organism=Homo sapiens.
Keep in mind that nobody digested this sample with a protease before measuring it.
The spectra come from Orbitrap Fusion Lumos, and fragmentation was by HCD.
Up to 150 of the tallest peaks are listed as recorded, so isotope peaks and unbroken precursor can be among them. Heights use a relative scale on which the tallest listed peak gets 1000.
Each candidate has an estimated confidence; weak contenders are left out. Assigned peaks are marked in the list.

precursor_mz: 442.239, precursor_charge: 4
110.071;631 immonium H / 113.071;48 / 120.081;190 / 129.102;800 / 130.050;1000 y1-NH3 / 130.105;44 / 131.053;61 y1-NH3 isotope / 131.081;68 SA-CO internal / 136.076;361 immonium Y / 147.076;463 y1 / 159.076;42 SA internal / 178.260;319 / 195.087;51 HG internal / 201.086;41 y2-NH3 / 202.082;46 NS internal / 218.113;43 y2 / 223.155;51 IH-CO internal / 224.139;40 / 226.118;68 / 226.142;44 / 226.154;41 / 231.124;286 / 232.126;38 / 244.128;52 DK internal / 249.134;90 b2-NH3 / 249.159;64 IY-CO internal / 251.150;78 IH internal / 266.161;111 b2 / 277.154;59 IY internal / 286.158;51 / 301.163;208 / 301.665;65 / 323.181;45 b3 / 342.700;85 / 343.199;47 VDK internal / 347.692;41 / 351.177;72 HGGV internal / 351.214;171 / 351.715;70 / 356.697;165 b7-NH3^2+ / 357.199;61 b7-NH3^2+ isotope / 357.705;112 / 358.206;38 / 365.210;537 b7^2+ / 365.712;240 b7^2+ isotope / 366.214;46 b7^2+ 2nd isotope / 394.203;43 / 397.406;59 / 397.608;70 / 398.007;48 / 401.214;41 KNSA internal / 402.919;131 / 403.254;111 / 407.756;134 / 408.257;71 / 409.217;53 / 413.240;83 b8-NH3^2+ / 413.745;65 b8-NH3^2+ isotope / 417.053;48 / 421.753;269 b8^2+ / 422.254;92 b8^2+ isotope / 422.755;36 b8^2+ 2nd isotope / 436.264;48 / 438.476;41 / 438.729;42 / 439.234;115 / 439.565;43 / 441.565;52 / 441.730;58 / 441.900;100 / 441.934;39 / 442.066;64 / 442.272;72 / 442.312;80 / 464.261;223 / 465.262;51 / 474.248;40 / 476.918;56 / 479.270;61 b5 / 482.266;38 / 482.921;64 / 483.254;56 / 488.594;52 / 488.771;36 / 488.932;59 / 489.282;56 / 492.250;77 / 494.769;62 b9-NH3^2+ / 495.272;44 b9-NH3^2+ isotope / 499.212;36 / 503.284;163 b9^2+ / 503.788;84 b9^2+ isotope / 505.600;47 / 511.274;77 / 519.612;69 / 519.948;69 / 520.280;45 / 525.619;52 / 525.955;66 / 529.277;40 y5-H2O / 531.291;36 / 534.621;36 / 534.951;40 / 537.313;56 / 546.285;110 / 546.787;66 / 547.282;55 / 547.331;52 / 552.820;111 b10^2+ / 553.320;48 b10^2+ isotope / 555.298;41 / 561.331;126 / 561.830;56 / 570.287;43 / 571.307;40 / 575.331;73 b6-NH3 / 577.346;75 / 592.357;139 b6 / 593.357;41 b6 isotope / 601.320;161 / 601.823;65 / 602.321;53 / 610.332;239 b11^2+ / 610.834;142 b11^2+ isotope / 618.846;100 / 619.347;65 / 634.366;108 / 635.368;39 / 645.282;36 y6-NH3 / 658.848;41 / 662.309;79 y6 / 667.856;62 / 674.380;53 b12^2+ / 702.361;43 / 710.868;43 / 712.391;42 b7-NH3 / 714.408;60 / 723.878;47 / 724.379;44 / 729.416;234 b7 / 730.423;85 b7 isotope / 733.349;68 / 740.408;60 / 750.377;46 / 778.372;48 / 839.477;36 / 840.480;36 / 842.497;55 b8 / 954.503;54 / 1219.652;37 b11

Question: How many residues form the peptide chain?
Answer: A total of 16 residues.

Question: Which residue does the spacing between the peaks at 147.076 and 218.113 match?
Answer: Measured gap 71.037 versus residue mass 71.037: a match to alanine (A).

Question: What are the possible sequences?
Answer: KHGGVIHIYVDKNSAQ, probability 99%

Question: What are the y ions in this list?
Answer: y1, y2 and y6.

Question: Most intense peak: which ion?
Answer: At m/z 130.050: y1-NH3, corresponding to the last residue (Q), charge 1+ after loss of ammonia.

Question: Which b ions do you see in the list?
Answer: b2, b3, b5, b6, b7, b8, b9, b10, b11 and b12.